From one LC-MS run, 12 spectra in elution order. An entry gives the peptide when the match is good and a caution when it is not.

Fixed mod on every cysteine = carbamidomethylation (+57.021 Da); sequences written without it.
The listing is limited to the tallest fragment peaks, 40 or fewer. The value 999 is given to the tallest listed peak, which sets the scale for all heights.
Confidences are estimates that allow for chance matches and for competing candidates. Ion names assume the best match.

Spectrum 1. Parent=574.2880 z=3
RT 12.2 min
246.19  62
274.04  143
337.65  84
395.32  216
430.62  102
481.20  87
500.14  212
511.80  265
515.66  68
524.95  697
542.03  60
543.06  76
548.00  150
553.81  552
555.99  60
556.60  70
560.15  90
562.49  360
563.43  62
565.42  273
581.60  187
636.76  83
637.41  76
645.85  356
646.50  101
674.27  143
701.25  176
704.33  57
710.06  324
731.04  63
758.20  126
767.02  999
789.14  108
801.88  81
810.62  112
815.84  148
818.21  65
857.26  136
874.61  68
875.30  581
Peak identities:
674.27	y(6)
789.14	y(7)
395.32	y(7) 2+
430.62	y(8) 2+
481.20	y(9) 2+
524.95	y(10) 2+
581.60	y(11) 2+
645.85	y(12) 2+
767.02	y(14) 2+
511.80	y(14) 3+
810.62	y(15) 2+
560.15	b(5)
636.76	y(12)-H2O 2+
542.03	b(5)-H2O
543.06	b(5)-NH3
710.06	y(13) 2+ or b(14) 2+
Peptide call: TSNQEISTAN[Deamidated]GSKVQR, probability 98%

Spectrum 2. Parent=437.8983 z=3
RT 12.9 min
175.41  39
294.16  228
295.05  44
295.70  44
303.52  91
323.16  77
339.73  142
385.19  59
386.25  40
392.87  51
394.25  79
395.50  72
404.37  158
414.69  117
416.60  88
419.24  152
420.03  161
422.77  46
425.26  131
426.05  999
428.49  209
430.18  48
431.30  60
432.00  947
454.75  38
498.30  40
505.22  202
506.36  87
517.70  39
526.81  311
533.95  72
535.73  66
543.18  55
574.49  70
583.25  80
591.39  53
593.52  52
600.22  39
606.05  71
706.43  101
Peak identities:
404.37	y(4)
505.22	y(5)
385.19	y(7) 2+
535.73	y(10) 2+
706.43	b(6)
454.75	b(8) 2+
498.30	b(9) 2+
533.95	b(10) 2+
583.25	b(11) 2+
526.81	y(10)-H2O 2+
432.00	precursor-H2O 3+
506.36	y(5) 13C
Peptide call: LKN[Deamidated]GEYTTSAVK, probability 95%

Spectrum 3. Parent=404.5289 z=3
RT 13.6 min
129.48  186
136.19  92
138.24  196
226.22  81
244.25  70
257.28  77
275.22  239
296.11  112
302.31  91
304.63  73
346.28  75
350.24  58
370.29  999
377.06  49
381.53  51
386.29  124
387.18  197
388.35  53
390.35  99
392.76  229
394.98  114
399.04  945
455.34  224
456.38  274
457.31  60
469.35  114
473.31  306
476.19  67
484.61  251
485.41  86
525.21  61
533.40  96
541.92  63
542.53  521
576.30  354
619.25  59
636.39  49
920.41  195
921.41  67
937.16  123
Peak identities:
275.22	y(2)
138.24	y(2) 2+
390.35	y(3)
576.30	y(4)
370.29	y(5) 2+
484.61	y(7) 2+
542.53	y(8) 2+
244.25	b(2)
473.31	b(4)
636.39	b(5)
937.16	b(7)
469.35	b(7) 2+
257.28	y(2)-H2O
226.22	b(2)-H2O
619.25	b(5)-NH3
533.40	b(8) 2+ or y(8)-H2O 2+
136.19	Y immonium
Peptide call: KN[Deamidated]NDYWDKK, probability 85%; else KNN[Deamidated]DYWDKK, probability 10%

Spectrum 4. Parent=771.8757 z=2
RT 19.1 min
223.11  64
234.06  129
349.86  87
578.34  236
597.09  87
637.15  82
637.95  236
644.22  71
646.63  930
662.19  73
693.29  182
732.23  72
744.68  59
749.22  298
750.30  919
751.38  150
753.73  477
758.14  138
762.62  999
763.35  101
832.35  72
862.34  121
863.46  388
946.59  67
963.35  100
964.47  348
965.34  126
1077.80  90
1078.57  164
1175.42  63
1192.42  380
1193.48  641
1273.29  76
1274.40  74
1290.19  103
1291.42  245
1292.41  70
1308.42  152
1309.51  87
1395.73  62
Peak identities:
234.06	y(2)
578.34	y(6)
693.29	y(7)
750.30	y(8)
863.46	y(9)
964.47	y(10)
1078.57	y(11)
1193.48	y(12)
597.09	y(12) 2+
646.63	y(13) 2+
732.23	y(8)-H2O
946.59	y(10)-H2O
1175.42	y(12)-H2O
637.95	y(13)-H2O 2+
662.19	b(6)-H2O
832.35	b(8)-H2O
1192.42	b(12)-H2O
1291.42	b(13)-H2O
223.11	a(2)
762.62	precursor-H2O 2+
751.38	y(8) 13C
Peptide call: SYVN[Deamidated]NTLGN[Deamidated]GSTVSK, probability 85%; else SYVNNTLGN[Deamidated]GSTVSK via the M+1 peak, probability 5%

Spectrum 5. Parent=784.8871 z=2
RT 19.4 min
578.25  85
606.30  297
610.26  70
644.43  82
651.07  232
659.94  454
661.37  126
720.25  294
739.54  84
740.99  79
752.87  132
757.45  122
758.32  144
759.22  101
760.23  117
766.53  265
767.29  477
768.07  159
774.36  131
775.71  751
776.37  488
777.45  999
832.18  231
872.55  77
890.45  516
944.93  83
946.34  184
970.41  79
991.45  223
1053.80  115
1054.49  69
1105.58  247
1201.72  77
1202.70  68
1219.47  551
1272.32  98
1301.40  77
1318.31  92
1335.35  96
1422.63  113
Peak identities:
606.30	y(6)
720.25	y(7)
777.45	y(8)
890.45	y(9)
991.45	y(10)
1105.58	y(11)
1219.47	y(12)
610.26	y(12) 2+
659.94	y(13) 2+
578.25	b(5)
1422.63	b(14)
872.55	y(9)-H2O
1201.72	y(12)-H2O
661.37	b(6)-H2O
774.36	b(7)-H2O
946.34	b(9)-NH3
775.71	precursor-H2O 2+
1202.70	y(12)-H2O 13C
Peptide call: SYVNNTLGNGS[Formyl]TVSK, probability 50%; else SYVNNTLGNGSTVS[Formyl]K, probability 25%; else SYVNNTLGNGST[Formyl]VSK, probability 15%

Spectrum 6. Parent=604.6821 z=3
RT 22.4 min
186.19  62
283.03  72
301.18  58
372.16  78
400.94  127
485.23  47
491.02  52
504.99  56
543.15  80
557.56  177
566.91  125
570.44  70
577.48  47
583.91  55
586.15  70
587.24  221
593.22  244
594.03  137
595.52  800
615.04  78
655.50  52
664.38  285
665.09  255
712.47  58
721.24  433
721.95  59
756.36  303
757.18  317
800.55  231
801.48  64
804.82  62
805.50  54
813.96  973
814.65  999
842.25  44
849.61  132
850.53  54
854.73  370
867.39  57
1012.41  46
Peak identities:
800.55	y(8)
400.94	y(8) 2+
557.56	y(11) 2+
615.04	y(12) 2+
664.38	y(13) 2+
721.24	y(14) 2+
813.96	y(16) 2+
543.15	y(16) 3+
849.61	y(17) 2+
566.91	y(17) 3+
186.19	b(2)
301.18	b(3)
372.16	b(4)
485.23	b(5)
756.36	b(8)
1012.41	b(10)
587.24	y(6)-NH3
655.50	y(13)-H2O 2+
283.03	b(3)-H2O
867.39	b(9)-NH3
801.48	y(8) 13C
Peptide call: NADAIVN[Deamidated]GKKPVSSLGIK, probability 85%

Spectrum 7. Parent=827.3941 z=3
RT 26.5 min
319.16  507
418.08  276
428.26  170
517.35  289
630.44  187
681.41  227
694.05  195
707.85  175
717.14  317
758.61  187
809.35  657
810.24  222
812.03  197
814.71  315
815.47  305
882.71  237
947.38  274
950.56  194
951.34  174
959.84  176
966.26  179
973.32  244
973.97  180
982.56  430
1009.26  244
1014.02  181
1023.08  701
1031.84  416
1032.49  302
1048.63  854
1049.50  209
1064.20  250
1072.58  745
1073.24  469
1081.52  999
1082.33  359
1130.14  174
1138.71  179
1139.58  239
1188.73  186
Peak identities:
319.16	y(3)
418.08	y(4)
517.35	y(5)
630.44	y(6)
947.38	y(9)
1048.63	y(10)
681.41	b(13) 2+
882.71	b(17) 2+
982.56	b(19) 2+
1031.84	b(20) 2+
1081.52	b(21) 2+
707.85	b(14)-H2O 2+
973.32	b(19)-H2O 2+
1023.08	b(20)-H2O 2+
1072.58	b(21)-H2O 2+
1130.14	b(22)-H2O 2+
717.14	b(14) 2+ or y(7)
1049.50	y(10) 13C
Peptide call: YDSTHGTLNADVSATDDSIVVN[Deamidated]GK, probability 85%

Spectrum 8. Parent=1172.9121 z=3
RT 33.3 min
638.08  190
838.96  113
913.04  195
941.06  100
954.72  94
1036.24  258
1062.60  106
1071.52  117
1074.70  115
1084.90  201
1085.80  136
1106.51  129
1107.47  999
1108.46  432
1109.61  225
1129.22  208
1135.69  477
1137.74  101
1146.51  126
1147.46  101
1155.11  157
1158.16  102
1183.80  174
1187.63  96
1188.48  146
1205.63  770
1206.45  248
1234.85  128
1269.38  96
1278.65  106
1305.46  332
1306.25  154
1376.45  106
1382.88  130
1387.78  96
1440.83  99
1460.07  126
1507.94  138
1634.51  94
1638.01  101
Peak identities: no ion series assigned
Peptide call: no peptide assigned

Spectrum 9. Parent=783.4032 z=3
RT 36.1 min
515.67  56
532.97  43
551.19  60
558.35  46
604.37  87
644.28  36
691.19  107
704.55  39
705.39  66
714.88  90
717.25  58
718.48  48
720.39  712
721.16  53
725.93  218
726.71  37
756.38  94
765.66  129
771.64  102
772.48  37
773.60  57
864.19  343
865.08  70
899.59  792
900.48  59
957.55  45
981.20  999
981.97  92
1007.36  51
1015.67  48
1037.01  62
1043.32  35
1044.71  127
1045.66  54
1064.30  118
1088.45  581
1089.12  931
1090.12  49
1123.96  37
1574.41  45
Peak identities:
644.28	y(13) 2+
725.93	y(14) 2+
864.19	y(16) 2+
899.59	y(17) 2+
981.20	y(18) 2+
1088.45	y(20) 2+
1123.96	y(21) 2+
551.19	b(5)
1015.67	b(19) 2+
773.60	y(15)-H2O 2+
691.19	y(19)-H2O 3+
604.37	b(6)-H2O
714.88	b(13)-H2O 2+
1064.30	b(20)-H2O 2+
1044.71	y(19) 2+ or b(9)-NH3
Peptide call: TASQYAYLYSGIKNADAIVN[Deamidated]GK, probability 90%

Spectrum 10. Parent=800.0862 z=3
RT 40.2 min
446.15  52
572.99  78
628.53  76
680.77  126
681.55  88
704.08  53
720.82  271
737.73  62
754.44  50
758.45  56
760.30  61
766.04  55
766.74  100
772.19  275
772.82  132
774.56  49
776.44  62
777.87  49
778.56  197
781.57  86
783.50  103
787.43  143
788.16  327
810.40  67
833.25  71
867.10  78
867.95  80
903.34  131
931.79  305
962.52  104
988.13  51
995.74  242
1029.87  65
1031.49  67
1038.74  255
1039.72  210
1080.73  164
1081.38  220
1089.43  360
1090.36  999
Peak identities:
1031.49	y(10)
572.99	y(11) 2+
680.77	y(13) 2+
810.40	y(15) 2+
867.10	y(16) 2+
931.79	y(17) 2+
995.74	y(18) 2+
1089.43	y(20) 2+
758.45	y(7)-NH3
1080.73	y(20)-H2O 2+
760.30	b(7)-NH3
903.34	y(9) or b(17) 2+
Peptide call: AM[Oxidation]TSQEIFLSQIKAGAISGWNK via the M+2 peak, probability 85%; else AM[Oxidation]TSQ[Deamidated]EIFLSQIKAGAISGWNK via the M+1 peak, probability 10%

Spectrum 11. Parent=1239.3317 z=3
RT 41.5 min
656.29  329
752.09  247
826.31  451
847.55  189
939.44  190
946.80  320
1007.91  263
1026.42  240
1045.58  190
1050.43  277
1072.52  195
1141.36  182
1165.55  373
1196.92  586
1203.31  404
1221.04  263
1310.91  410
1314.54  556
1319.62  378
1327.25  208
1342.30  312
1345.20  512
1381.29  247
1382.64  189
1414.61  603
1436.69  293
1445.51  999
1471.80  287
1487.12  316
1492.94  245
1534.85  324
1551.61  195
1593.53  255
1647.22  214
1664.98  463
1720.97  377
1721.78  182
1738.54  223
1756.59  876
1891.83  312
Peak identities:
939.44	y(9)
1026.42	y(10)
1196.92	y(12)
656.29	y(13) 2+
1382.64	y(14)
1891.83	b(17)
946.80	b(17) 2+
1345.20	b(25) 2+
1445.51	b(27) 2+
1551.61	b(29) 2+
1072.52	b(30) 3+
1720.97	b(32) 2+
1756.59	b(33) 2+
1045.58	b(10)-H2O
1436.69	b(27)-H2O 2+
Peptide call: AGDTVWAYAQKYHVSVDKIAEAN[Deamidated]GLSNPNLIIAGK via the M+1 peak, probability 75%; else AGDTVWAYAQ[Deamidated]KYHVSVDKIAEANGLSNPNLIIAGK via the M+1 peak, probability 5%

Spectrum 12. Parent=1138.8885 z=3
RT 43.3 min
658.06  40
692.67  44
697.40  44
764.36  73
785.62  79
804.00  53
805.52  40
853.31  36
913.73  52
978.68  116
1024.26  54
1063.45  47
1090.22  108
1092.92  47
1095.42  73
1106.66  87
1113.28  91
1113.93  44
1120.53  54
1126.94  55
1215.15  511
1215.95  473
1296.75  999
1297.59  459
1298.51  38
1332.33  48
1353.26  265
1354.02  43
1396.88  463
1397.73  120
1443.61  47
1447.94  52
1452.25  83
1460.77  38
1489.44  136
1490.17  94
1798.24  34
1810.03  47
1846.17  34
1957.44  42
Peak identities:
764.36	y(6)
1092.92	y(18) 2+
1215.15	y(20) 2+
1296.75	y(21) 2+
1353.26	y(22) 2+
1396.88	y(23) 2+
1460.77	y(24) 2+
1489.44	y(25) 2+
1090.22	y(27) 3+
978.68	y(8) or y(16) 2+
1113.28	y(28)-H2O 3+ or b(10)-H2O
Peptide call: GSYQGQSIYFPTQEWNGSQYITIQDAFRK via the M+2 peak, probability 85%

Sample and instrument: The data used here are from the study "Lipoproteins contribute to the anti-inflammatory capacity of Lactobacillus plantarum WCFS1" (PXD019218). In terms of species, the sample is from Lactiplantibacillus plantarum WCFS1. Culture supernatant proteins TCA-precipitated, SDS-PAGE, five gel slices per sample, in-gel trypsin digestion, C18 cleanup, nanoLC (EASY-nLC) on LTQ Orbitrap XL, label-free quantitation. The proteins were cleaved with trypsin. Fragmentation = CID. Fragment masses are of low resolution, good to about 0.5 m/z.